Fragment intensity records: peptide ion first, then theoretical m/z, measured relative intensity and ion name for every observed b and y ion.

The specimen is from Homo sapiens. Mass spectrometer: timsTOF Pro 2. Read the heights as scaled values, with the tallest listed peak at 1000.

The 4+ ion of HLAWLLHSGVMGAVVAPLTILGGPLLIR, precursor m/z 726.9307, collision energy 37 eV
#1 251.150: 394 [b2]
#2 436.250: 553 [b7^2]
#3 514.371: 311 [y4]
#4 557.811: 492 [b10^2]
#5 611.424: 439 [y5]
#6 623.332: 712 [b11^2]
#7 651.842: 720 [b12^2]
#8 668.445: 500 [y6]
#9 687.361: 765 [b13^2]
#10 725.467: 674 [y7]
#11 734.435: 273 [b6]
#12 736.895: 1000 [b14^2]
#13 786.429: 568 [b15^2]
#14 821.948: 538 [b16^2]
#15 838.551: 591 [y8]
#16 951.635: 167 [y9]
#17 1052.683: 333 [y10]
#18 1147.646: 553 [b23^2]
#19 1262.819: 386 [y12]

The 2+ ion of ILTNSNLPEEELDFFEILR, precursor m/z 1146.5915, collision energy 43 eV
#1 328.223: 839 [b3]
#2 530.330: 770 [y4]
#3 643.341: 1000 [b6]
#4 756.425: 874 [b7]
#5 939.493: 448 [y7]
#6 1052.578: 644 [y8]
#7 1240.606: 770 [b11]
#8 1353.690: 103 [b12]
#9 1536.758: 644 [y12]

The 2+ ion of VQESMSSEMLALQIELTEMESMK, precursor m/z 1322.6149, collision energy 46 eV
#1 365.185: 514 [y3]
#2 575.249: 1000 [b5]
#3 662.281: 905 [b6]
#4 754.311: 311 [y6]
#5 878.356: 648 [b8]
#6 1009.396: 567 [b9]
#7 1097.485: 419 [y9]
#8 1122.481: 838 [b10]
#9 1306.602: 635 [b12]
#10 1434.660: 865 [b13]

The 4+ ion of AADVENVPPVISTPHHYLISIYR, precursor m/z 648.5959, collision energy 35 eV
#1 357.177: 461 [b4]
#2 451.266: 647 [y3]
#3 486.219: 579 [b5]
#4 532.798: 588 [y8^2]
#5 538.298: 392 [y4]
#6 600.262: 824 [b6]
#7 601.327: 667 [y9^2]
#8 649.854: 1000 [y10^2]
#9 651.382: 647 [y5]
#10 699.331: 314 [b7]
#11 700.378: 735 [y11^2]
#12 743.894: 225 [y12^2]
#13 764.466: 500 [y6]
#14 796.384: 304 [b8]
#15 800.436: 441 [y13^2]
#16 898.496: 647 [y15^2]
#17 927.530: 490 [y7]
#18 947.023: 843 [y16^2]
#19 992.505: 490 [b10]
#20 996.557: 814 [y17^2]
#21 1064.589: 569 [y8]
#22 1118.100: 755 [y19^2]
#23 1298.700: 304 [y10]

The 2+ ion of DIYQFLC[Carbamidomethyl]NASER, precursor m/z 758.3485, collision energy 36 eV
#1 229.118: 1000 [b2]
#2 391.194: 702 [y3]
#3 392.182: 637 [b3]
#4 520.240: 541 [b4]
#5 996.457: 621 [y8]
#6 1124.515: 395 [y9]
#7 1125.503: 298 [b9]
#8 1287.579: 621 [y10]

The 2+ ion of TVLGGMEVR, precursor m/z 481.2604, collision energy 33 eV
#1 274.187: 924 [y2]
#2 371.229: 1000 [b4]
#3 428.250: 837 [b5]
#4 648.313: 576 [y6]
#5 761.397: 620 [y7]
#6 787.402: 554 [b8]

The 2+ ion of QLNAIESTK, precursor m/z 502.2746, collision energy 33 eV
#1 248.160: 1000 [y2]
#2 335.193: 968 [y3]
#3 464.235: 591 [y4]
#4 577.319: 581 [y5]
#5 648.356: 720 [y6]
#6 669.357: 570 [b6]
#7 756.389: 570 [b7]
#8 762.399: 634 [y7]
#9 857.436: 559 [b8]
#10 875.483: 581 [y8]

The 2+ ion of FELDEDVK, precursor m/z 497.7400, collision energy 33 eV
#1 246.181: 910 [y2]
#2 277.118: 292 [b2]
#3 361.208: 1000 [y3]
#4 490.251: 730 [y4]
#5 605.278: 472 [y5]
#6 718.362: 843 [y6]
#7 847.404: 607 [y7]

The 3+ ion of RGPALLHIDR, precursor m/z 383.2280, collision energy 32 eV
#1 311.183: 1000 [b3]
#2 382.220: 390 [b4]
#3 540.289: 841 [y4]
#4 653.373: 500 [y5]
#5 766.457: 792 [y6]
#6 837.494: 524 [y7]

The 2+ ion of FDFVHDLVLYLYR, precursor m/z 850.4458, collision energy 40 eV
#1 263.103: 1000 [b2]
#2 410.171: 264 [b3]
#3 614.330: 667 [y4]
#4 646.298: 529 [b5]
#5 874.409: 437 [b7]
#6 939.566: 230 [y7]
#7 973.478: 414 [b8]
#8 1054.593: 506 [y8]
#9 1191.652: 253 [y9]
#10 1249.625: 609 [b10]

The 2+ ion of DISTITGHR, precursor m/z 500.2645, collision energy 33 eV
#1 229.118: 156 [b2]
#2 312.178: 189 [y2]
#3 316.150: 275 [b3]
#4 369.199: 164 [y3]
#5 470.247: 410 [y4]
#6 583.331: 197 [y5]
#7 631.330: 111 [b6]
#8 684.379: 183 [y6]
#9 771.411: 1000 [y7]
#10 825.410: 59 [b8]

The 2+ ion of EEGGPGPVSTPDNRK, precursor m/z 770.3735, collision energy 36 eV
#1 417.257: 527 [y3]
#2 527.210: 1000 [b6]
#3 532.284: 723 [y4]
#4 624.262: 741 [b7]
#5 629.337: 420 [y5]
#6 723.331: 794 [b8]
#7 730.384: 438 [y6]
#8 817.416: 527 [y7]
#9 916.485: 616 [y8]
#10 1013.537: 250 [y9]
#11 1070.559: 706 [y10]
#12 1123.490: 438 [b12]
#13 1167.612: 527 [y11]
#14 1281.655: 536 [y13]

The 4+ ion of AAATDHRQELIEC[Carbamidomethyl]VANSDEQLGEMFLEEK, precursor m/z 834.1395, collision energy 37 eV
#1 405.198: 352 [y3]
#2 490.731: 688 [b9^2]
#3 491.731: 648 [y8^2]
#4 518.282: 176 [y4]
#5 547.273: 792 [b10^2]
#6 548.273: 1000 [y9^2]
#7 567.252: 576 [b6]
#8 612.302: 808 [y10^2]
#9 665.350: 624 [y5]
#10 668.336: 768 [b12^2]
#11 748.352: 576 [b13^2]
#12 796.391: 352 [y6]
#13 797.886: 768 [b14^2]
#14 833.404: 528 [b15^2]
#15 851.412: 400 [b8]
#16 890.426: 744 [b16^2]
#17 919.927: 808 [y16^2]
#18 925.434: 640 [y7]
#19 933.942: 688 [b17^2]
#20 980.454: 256 [b9]
#21 982.455: 616 [y8]
#22 991.455: 712 [b18^2]
#23 1055.977: 608 [b19^2]
#24 1064.464: 384 [y18^2]
#25 1093.538: 304 [b10]
#26 1095.539: 424 [y9]
#27 1120.006: 296 [b20^2]
#28 1121.006: 512 [y19^2]
#29 1205.059: 472 [b22^2]
#30 1206.623: 664 [b11]
#31 1223.598: 296 [y10]
#32 1269.580: 680 [b23^2]
#33 1594.764: 560 [b14]